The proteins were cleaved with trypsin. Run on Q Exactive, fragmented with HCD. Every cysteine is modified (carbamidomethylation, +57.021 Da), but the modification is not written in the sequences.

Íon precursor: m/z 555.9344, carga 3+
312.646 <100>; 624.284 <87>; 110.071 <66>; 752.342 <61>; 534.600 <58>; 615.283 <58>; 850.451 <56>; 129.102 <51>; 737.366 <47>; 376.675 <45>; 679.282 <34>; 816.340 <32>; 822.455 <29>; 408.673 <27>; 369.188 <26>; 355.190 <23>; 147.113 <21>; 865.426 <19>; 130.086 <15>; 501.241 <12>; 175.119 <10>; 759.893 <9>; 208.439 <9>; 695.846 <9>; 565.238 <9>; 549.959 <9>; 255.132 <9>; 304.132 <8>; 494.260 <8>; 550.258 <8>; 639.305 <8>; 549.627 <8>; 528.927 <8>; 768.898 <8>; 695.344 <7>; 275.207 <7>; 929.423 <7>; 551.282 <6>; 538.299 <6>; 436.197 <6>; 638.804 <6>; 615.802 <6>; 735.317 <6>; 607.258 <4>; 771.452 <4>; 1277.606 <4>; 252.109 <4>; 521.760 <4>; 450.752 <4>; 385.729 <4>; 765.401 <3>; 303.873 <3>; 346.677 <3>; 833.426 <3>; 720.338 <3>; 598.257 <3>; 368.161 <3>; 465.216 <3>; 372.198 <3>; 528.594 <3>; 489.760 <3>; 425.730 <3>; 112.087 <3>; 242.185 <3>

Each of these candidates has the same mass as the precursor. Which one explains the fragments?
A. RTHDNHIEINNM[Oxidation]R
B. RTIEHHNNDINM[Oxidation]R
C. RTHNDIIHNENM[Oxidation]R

Choose C, RTHNDIIHNENM[Oxidation]R. Per candidate, the matched b and y ions number 6 for A, 3 for B and 19 for C.

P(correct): 99%
Interpreted peaks: 110.07 is imm H; 112.09 is imm R-NH3; 175.12 is y1; 252.11 is internal-HN; 255.13 is b4(2+); 304.13 is b5-NH3(2+); 312.65 is b5(2+); 369.19 is b6(2+); 372.20 is y3-CH4SO; 376.68 is y6-CH4SO(2+); 408.67 is y6(2+); 425.73 is b7(2+); 436.20 is y3; 465.22 is y7(2+); 489.76 is y8-CH4SO(2+); 494.26 is b8(2+); 501.24 is y4-CH4SO; 521.76 is y8(2+); 534.60 is precursor-CH4SO(3+); 550.26 is precursor-NH3(3+); 551.28 is b9(2+); 565.24 is y4; 607.26 is b5-NH3; 615.28 is y5-CH4SO; 615.80 is b10(2+); 624.28 is b5; 679.28 is y5; 720.34 is b6-NH3; 737.37 is b6; 752.34 is y6-CH4SO; 816.34 is y6; 822.46 is a7; 833.43 is b7-NH3; 850.45 is b7; 865.43 is y7-CH4SO; 929.42 is y7